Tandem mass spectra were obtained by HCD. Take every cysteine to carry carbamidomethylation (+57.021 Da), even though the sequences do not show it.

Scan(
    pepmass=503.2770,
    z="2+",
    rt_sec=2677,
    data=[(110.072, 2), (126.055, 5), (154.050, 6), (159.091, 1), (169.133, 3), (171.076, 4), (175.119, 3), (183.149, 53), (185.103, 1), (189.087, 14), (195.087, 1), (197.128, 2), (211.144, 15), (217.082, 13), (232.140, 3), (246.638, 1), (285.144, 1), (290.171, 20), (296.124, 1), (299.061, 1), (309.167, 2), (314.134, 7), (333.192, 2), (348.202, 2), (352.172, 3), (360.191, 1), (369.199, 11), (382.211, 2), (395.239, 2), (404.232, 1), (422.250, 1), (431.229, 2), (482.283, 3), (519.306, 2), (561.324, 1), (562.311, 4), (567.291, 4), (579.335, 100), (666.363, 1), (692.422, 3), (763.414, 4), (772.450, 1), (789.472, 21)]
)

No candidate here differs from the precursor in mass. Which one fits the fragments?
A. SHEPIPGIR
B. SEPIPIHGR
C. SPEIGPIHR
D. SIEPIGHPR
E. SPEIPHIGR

Answer: B

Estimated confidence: high, 99%
Peaks accounted for: imm(H) = 110.072, y1 = 175.119, int PI-CO = 183.149, a2 = 189.087, int HG = 195.087, int PI = 211.144, b2 = 217.082, y2 = 232.140, y5(2+) = 290.171, b3-H2O = 296.124, b3 = 314.134, int PIH = 348.202, y3-NH3 = 352.172, y3 = 369.199, y7(2+) = 395.239, y4 = 482.283, y5-NH3 = 562.311, y5 = 579.335, y6 = 692.422, y7-NH3 = 772.450, y7 = 789.472